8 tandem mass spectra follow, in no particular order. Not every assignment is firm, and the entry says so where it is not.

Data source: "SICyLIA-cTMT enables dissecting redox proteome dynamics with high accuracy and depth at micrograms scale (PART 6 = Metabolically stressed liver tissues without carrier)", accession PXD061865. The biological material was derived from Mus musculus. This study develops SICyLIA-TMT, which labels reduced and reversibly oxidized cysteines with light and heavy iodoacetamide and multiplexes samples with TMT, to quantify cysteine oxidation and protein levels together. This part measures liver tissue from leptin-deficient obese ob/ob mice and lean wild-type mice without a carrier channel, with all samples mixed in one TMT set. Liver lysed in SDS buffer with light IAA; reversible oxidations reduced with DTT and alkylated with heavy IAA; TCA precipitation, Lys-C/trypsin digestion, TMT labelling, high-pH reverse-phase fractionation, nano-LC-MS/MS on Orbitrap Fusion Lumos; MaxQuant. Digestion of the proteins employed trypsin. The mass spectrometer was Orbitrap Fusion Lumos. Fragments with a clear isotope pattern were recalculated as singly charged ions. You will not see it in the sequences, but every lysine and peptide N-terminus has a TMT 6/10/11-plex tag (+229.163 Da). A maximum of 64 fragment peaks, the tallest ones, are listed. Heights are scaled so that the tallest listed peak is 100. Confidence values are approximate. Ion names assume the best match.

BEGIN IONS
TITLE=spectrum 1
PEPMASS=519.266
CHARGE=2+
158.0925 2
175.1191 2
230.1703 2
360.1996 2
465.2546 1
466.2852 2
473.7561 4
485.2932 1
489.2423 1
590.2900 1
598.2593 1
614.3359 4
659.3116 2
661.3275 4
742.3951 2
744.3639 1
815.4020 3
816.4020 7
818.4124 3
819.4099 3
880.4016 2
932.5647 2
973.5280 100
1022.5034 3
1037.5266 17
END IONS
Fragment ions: 158.0925 [y1-17], 175.1191 [y1], 230.1703 [tag ion], 360.1996 [y3], 485.2932 [b3-64], 489.2423 [y4], 590.2900 [y5], 614.3359 [b4-64], 661.3275 [y6], 742.3951 [b5-64], 1037.5266 [parent]
Proposed peptides:
* M(ox)ATEQGR - 90%
Modified residues: oxidation on M1
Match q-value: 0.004
Residues whose order the peaks leave open: Q5-G6

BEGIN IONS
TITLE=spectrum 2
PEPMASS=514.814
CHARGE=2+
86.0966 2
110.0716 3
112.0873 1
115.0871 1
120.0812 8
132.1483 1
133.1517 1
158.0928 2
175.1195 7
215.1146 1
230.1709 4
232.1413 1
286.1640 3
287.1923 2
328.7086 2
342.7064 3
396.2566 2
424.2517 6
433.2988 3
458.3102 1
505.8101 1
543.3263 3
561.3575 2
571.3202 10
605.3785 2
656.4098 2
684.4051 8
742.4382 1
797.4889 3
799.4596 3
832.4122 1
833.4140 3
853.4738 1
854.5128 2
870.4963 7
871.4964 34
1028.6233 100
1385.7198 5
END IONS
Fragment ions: 86.0966 [L/I immonium], 110.0716 [H immonium], 112.0873 [R-17 immonium], 120.0812 [F immonium], 158.0928 [y1-17], 175.1195 [y1], 215.1146 [y2-17], 230.1709 [tag ion], 232.1413 [y2], 287.1923 [b1], 342.7064 [b4^2], 396.2566 [a2], 424.2517 [b2], 458.3102 [y4], 505.8101 [parent-18^2], 543.3263 [a3], 571.3202 [b3], 605.3785 [y5], 656.4098 [a4], 684.4051 [b4], 742.4382 [y6], 797.4889 [b5], 854.5128 [b6], 1028.6233 [parent]
Proposed peptides:
* GHFLLGR - 99%
Modified residues: only the fixed ones
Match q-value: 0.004
Residues whose order the peaks leave open: none

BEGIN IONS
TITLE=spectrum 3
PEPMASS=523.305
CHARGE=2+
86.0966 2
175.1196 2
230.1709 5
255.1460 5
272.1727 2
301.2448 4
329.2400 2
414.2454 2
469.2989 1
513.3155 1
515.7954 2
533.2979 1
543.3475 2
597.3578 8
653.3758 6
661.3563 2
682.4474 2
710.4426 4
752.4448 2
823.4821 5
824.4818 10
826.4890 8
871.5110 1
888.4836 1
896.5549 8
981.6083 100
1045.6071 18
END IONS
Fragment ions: 86.0966 [L/I immonium], 175.1196 [y1], 230.1709 [tag ion], 255.1460 [y2-17], 272.1727 [y2], 301.2448 [a1], 329.2400 [b1], 469.2989 [b3-64], 513.3155 [y4], 533.2979 [b3], 597.3578 [b4-64], 653.3758 [y6-64], 661.3563 [b4], 710.4426 [b5-64], 1045.6071 [parent]
Proposed peptides:
* VGM(ox)QIPR - 85%
Modified residues: oxidation on M3
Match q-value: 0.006
Residues whose order the peaks leave open: G2-M3

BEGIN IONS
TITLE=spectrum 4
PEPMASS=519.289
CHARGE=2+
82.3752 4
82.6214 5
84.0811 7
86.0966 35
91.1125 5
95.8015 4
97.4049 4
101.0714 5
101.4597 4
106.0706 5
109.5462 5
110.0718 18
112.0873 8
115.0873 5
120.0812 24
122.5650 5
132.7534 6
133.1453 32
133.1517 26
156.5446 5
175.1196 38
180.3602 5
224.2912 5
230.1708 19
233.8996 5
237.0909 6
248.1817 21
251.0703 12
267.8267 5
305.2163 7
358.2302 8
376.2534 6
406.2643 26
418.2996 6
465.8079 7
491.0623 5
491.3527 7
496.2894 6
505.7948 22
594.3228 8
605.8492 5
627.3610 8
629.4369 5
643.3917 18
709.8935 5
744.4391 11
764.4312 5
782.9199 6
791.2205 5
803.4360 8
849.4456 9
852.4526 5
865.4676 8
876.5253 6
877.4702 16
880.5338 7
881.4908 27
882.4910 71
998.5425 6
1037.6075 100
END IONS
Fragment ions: none
Proposed peptides: no confident match

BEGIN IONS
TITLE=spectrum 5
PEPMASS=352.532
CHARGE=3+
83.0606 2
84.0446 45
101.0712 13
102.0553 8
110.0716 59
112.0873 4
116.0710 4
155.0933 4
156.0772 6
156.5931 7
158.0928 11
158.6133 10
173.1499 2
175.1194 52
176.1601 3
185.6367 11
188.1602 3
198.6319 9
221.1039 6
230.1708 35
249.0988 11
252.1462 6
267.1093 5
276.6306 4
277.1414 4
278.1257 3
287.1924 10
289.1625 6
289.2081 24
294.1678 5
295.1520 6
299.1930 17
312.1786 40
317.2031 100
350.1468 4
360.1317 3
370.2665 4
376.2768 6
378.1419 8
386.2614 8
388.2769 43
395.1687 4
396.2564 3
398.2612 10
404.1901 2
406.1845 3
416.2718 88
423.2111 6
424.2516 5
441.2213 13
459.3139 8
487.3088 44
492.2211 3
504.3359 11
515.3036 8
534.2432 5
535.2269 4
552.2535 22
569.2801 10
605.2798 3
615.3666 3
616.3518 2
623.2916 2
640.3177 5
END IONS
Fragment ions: 84.0446 [E-18 immonium], 101.0712 [Q immonium], 102.0553 [E immonium], 110.0716 [H immonium], 112.0873 [R-17 immonium], 156.5931 [y2^2], 158.0928 [y1-17], 175.1194 [y1], 230.1708 [tag ion], 249.0988 [internal EH-18], 267.1093 [internal EH], 276.6306 [y4-17^2], 289.2081 [a1], 294.1678 [y2-18], 295.1520 [y2-17], 312.1786 [y2], 317.2031 [b1], 388.2769 [a2], 395.1687 [internal QEH], 398.2612 [b2-18], 416.2718 [b2], 423.2111 [y3-18], 441.2213 [y3], 459.3139 [a3], 487.3088 [b3], 552.2535 [y4-17], 569.2801 [y4], 615.3666 [b4], 623.2916 [y5-17], 640.3177 [y5]
Proposed peptides:
* SVAQEHR - 90%
Modified residues: only the fixed ones
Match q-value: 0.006
Residues whose order the peaks leave open: none

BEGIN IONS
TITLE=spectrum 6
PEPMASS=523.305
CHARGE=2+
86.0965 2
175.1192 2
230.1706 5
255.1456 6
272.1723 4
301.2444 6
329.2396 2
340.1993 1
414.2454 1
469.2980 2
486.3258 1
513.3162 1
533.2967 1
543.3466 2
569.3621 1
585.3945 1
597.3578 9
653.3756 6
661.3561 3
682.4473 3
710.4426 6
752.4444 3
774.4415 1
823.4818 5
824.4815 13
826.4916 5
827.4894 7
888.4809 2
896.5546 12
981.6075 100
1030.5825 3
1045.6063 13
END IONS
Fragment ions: 86.0965 [L/I immonium], 175.1192 [y1], 230.1706 [tag ion], 255.1456 [y2-17], 272.1723 [y2], 301.2444 [a1], 329.2396 [b1], 469.2980 [b3-64], 513.3162 [y4], 533.2967 [b3], 597.3578 [b4-64], 653.3756 [y6-64], 661.3561 [b4], 710.4426 [b5-64], 774.4415 [b5], 1045.6063 [parent]
Proposed peptides:
* VGM(ox)QIPR - 80%

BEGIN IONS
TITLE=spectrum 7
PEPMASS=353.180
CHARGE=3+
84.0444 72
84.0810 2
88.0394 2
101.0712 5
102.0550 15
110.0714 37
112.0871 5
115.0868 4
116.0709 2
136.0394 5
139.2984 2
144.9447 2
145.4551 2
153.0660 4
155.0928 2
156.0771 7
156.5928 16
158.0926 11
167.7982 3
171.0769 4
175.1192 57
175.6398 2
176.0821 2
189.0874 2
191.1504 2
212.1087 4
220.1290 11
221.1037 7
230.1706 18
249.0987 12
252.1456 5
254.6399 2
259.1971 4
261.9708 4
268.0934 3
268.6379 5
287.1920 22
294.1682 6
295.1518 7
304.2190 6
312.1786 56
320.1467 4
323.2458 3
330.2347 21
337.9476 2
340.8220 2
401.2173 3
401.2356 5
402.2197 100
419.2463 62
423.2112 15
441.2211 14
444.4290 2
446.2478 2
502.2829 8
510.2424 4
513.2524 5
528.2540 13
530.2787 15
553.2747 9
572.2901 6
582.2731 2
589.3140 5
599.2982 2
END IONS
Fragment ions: 84.0444 [E-18 immonium], 88.0394 [D immonium], 101.0712 [Q immonium], 102.0550 [E immonium], 110.0714 [H immonium], 112.0871 [R-17 immonium], 156.5928 [y2^2], 158.0926 [y1-17], 175.1192 [y1], 212.1087 [y3-18^2], 230.1706 [tag ion], 259.1971 [a1], 287.1920 [b1], 294.1682 [y2-18], 295.1518 [y2-17], 312.1786 [y2], 320.1467 [y5-17^2], 402.2197 [b2], 423.2112 [y3-18], 441.2211 [y3], 502.2829 [a3], 510.2424 [y4-18], 513.2524 [b3-17], 528.2540 [y4], 530.2787 [b3], 599.2982 [b4-18]
Proposed peptides:
* GDQSEHR - 90%
Modified residues: only the fixed ones
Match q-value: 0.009
Residues whose order the peaks leave open: none

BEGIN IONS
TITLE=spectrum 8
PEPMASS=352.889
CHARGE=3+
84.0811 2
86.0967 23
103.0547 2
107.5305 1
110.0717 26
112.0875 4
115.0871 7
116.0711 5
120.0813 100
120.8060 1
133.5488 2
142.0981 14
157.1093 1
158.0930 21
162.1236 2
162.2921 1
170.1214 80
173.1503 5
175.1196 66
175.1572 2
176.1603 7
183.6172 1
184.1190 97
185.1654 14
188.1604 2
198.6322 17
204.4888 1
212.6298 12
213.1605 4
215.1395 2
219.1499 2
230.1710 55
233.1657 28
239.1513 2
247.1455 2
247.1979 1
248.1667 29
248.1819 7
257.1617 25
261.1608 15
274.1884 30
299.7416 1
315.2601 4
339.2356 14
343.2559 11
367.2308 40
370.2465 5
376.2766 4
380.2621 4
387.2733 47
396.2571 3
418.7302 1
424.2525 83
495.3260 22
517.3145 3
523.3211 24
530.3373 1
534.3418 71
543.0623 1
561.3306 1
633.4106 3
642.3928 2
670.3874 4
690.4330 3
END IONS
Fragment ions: 86.0967 [L/I immonium], 110.0717 [H immonium], 112.0875 [R-17 immonium], 120.0813 [F immonium], 157.1093 [y1-18], 158.0930 [y1-17], 175.1196 [y1], 184.1190 [b1^2], 185.1654 [internal LV-28], 212.6298 [b2^2], 213.1605 [internal LV], 219.1499 [internal VF-28], 230.1710 [tag ion], 233.1657 [internal FL-28], 247.1455 [internal VF], 257.1617 [y2-17], 261.1608 [internal FL], 274.1884 [y2], 339.2356 [a1], 367.2308 [b1], 370.2465 [y3-17], 387.2733 [y3], 396.2571 [a2], 424.2525 [b2], 495.3260 [a3], 517.3145 [y4-17], 523.3211 [b3], 534.3418 [y4], 633.4106 [y5], 642.3928 [a4], 670.3874 [b4], 690.4330 [y6]
Proposed peptides:
* HGVFLVR - 85%
Modified residues: only the fixed ones
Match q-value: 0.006
Residues whose order the peaks leave open: none